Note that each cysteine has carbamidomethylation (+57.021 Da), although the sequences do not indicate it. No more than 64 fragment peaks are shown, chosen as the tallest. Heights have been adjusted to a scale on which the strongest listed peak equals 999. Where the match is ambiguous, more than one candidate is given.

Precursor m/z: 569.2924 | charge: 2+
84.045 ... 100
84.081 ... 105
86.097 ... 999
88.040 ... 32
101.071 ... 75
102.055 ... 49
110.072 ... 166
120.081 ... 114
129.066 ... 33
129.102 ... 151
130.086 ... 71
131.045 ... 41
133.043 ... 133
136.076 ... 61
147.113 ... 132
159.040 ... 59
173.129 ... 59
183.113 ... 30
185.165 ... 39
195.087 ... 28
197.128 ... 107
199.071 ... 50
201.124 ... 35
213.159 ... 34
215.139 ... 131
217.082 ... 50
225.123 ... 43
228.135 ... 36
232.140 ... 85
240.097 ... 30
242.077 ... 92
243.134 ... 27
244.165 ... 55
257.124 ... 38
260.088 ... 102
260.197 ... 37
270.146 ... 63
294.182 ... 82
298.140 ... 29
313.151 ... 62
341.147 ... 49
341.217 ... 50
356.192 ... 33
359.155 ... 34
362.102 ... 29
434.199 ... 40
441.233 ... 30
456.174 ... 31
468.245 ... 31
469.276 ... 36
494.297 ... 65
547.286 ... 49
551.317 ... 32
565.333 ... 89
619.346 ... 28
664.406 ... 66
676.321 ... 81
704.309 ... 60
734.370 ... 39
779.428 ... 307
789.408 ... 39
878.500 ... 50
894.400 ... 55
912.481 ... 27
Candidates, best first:
1) [Carbamyl]-DTVDVASLFK | probable
PTMs: carbamylation on the N-terminus
Theoretical neutral mass: 1136.5714 Da
Precursor mass error: -1.0 ppm
Intensity explained: 56%
Cleavages seen: 8 of 9
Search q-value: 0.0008
From protein: Peroxiredoxin-5 (NEMVEDRAFT_v1g211830, A7SG98)
Protein positions: 21-30
Order not shown by the fragments: S7-L8
Peak labels:
mz,ion
84.081,immonium K-17
86.097,immonium L/I
88.040,immonium D
120.081,immonium F
129.102,y1-18
130.086,y1-17
131.045,a1
147.113,y1
159.040,b1
173.129,int(TV-28)
183.113,int(TV-18)
201.124,int(TV)
242.077,b2-18
260.088,b2
294.182,y2
341.147,b3-18
359.155,b3
456.174,b4-18
494.297,y4
565.333,y5
664.406,y6
779.428,y7
878.500,y8

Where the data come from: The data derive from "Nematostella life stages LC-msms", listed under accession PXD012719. The specimen is from Nematostella vectensis. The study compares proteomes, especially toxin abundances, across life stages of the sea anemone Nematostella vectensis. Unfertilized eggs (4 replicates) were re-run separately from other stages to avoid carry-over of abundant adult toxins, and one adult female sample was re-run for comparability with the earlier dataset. Protease used: trypsin. The experiment used Q Exactive as its mass spectrometer. These are deconvoluted peaks, so an ion of higher charge, the precursor included, can appear at its 1+ m/z.